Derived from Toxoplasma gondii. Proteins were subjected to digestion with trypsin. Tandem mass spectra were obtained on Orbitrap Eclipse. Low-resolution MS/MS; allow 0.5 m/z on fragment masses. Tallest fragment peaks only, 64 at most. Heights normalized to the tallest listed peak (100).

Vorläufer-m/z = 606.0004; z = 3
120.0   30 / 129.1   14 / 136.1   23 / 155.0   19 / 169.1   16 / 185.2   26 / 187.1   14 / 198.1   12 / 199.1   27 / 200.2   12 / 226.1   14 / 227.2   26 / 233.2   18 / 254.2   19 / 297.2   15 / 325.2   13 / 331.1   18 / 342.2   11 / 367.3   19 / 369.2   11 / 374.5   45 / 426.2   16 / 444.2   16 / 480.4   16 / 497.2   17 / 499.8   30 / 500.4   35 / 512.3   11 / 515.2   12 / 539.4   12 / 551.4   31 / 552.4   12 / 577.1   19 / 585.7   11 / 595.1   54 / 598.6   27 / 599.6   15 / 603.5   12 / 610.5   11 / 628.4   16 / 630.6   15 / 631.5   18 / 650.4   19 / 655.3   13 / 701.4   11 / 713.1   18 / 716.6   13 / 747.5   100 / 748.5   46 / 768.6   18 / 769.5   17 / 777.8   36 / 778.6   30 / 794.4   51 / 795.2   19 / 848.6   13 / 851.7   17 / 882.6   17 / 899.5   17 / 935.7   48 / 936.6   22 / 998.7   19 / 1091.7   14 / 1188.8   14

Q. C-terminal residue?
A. Lysine, written K.

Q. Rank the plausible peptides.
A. GSADLLAPGVSTPVALGYK (prob. 99%)

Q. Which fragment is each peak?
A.
136.1  imm Y
198.1  b3-H2O
331.1  b4
367.3  y3
374.5  y7++
426.2  b5-H2O
444.2  b5
480.4  y4
539.4  b6-H2O
551.4  y5
552.4  y5 M+1
595.1  y12++
610.5  b7-H2O
628.4  b7
630.6  y13++
650.4  y6
716.6  b16-H2O++
747.5  y7
748.5  y7 M+1
848.6  y8
935.7  y9
936.6  y9 M+1
1091.7  y11
1188.8  y12